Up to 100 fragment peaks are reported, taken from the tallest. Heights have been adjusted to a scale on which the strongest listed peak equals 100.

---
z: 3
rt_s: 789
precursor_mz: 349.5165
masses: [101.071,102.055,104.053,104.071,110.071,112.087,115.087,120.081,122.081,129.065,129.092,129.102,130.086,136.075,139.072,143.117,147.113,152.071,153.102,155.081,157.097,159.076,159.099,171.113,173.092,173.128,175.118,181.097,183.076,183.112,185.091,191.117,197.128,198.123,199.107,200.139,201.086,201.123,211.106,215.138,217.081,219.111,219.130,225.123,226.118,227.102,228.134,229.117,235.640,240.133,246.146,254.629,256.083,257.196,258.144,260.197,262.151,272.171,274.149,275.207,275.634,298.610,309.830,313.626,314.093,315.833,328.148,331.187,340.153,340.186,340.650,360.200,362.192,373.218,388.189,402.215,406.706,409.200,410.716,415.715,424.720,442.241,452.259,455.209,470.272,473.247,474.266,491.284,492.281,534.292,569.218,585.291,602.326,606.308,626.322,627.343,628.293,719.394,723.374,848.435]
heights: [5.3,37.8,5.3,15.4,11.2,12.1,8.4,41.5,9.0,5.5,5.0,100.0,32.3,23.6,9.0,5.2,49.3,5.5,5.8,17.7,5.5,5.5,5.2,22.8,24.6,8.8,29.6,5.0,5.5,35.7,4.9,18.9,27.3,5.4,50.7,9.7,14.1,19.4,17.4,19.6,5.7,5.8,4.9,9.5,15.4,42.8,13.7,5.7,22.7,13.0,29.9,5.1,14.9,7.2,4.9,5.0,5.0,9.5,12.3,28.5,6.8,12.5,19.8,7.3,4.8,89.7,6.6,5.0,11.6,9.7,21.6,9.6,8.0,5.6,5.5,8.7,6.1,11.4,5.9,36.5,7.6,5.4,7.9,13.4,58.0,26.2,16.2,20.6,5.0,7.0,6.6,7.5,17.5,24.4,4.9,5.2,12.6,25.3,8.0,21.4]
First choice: TPELDSEKK
Est. probability: 99%
Mass error: -1.4 ppm
Cleavages seen: 7 of 8
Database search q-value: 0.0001
From protein: UVR domain-containing protein (AXG93_1040s1440, A0A176VF56)
Residues: 851-859
Organism: Marchantia polymorpha
Precursor neutral mass: 1045.528 Da
Assignments:
147.113 → y1
275.207 → y2
491.284 → y4
246.146 → y4^2
606.308 → y5
719.394 → y6
360.200 → y6^2
848.435 → y7
424.720 → y7^2
473.247 → y8^2
315.833 → y8^3
199.107 → b2
328.148 → b3
129.102 → y1-18
130.086 → y1-17
257.196 → y2-18
415.715 → y7-18^2
181.097 → b2-18
171.113 → a2
340.186 → internal PEL
102.055 → immonium E

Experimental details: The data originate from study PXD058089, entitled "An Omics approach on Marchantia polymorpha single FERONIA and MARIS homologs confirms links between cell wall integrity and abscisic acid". The specimen is from Marchantia polymorpha. The study compares Marchantia polymorpha knock-down mutants of the FERONIA homolog (Mpfer-1) and the MARIS homolog (Mpmri-1) with wild-type Tak-1 and Tak-2 by transcriptomics and proteomics. It asks how these cell wall integrity components regulate defense and abscisic acid responses. Experimental condition: run type: fraction series; material: thallus with rhizoids; pooled conditions: Tak-1, Tak-2, Mpfer-1, Mpmri-1; extract: strong cation exchange fractionation; fraction: SCX fraction 6. Peptides were generated by digestion with trypsin. Acquisition: HCD on Q Exactive Plus.